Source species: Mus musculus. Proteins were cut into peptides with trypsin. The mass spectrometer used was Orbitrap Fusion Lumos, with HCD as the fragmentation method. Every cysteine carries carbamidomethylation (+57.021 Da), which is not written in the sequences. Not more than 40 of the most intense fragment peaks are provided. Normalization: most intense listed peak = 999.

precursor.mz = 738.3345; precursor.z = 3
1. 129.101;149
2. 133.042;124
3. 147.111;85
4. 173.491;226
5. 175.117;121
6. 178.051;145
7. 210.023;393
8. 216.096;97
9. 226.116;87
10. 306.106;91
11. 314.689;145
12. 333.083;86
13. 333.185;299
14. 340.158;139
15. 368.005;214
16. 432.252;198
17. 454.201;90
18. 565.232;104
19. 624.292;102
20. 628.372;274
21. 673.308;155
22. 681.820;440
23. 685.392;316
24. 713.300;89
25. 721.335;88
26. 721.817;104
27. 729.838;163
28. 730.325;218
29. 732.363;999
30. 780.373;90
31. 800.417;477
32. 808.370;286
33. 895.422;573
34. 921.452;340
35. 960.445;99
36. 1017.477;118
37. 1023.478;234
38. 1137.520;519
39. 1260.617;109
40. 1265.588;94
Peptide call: NM[Oxidation]VHPNVICDGCN[Deamidated]GPVVGTR
ID confidence: 0.95
Modifications: oxidation on M2 and deamidation on N13
Elemental formula: C89H145N29O31S3
Calculated mass: 2211.9823 Da
Mass error: -0.3 ppm
Matched intensity: 34%
Cleavages seen: 10 of 19
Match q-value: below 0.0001
Organism: Mus musculus
Residues the ladder does not order: N1-V7, C9-D10, P15-V16, G18-T19
Fragment ions: 133.042 = immonium C(cam), 175.117 = y1, 314.689 = y6^2, 333.083 = int. CDG, 333.185 = y3, 432.252 = y4, 628.372 = y6, 685.392 = y7, 780.373 = a7, 800.417 = y8, 808.370 = b7, 921.452 = b8, 960.445 = y9, 1017.477 = y10